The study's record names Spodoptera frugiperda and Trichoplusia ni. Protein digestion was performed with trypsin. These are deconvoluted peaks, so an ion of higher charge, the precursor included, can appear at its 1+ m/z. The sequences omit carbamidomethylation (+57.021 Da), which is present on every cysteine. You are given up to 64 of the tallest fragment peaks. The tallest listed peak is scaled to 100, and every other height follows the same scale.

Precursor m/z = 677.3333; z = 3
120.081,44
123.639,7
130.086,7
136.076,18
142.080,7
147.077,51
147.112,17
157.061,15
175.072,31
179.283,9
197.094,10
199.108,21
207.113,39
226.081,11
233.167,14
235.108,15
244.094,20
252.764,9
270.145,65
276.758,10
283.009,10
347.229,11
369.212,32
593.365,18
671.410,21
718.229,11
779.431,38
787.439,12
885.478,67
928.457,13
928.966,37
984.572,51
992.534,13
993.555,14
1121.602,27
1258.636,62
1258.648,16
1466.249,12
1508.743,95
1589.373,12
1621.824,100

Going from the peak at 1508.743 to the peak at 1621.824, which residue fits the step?
Here the gap is 113.081, a match for leucine or isoleucine (L/I) with its residue mass of 113.084.

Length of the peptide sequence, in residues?
Number of residues: 18.

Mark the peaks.
m/z 147.11: y1
m/z 347.23: y3
m/z 593.37: y5
m/z 779.43: y7
m/z 992.53: y9
m/z 1258.65: y11
m/z 1508.74: y13
m/z 1621.82: y14
m/z 928.46: y16 2+
m/z 175.07: b2
m/z 130.09: y1-NH3
m/z 157.06: b2-H2O
m/z 244.09: b3-H2O
m/z 147.08: a2
m/z 207.11: int(SF-CO)
m/z 235.11: int(SF)
m/z 120.08: imm. F
m/z 136.08: imm. Y

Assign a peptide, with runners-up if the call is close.
#1 SSSFISYHENVADVFSLK (prob. 0.99)

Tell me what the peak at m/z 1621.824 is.
The annotation at m/z 1621.824 is y14, which stands for the last 14 residues (ISYHENVADVFSLK), charge 1+.

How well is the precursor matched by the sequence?
The m/z should be 677.3337 in theory, so the error is -0.6 ppm.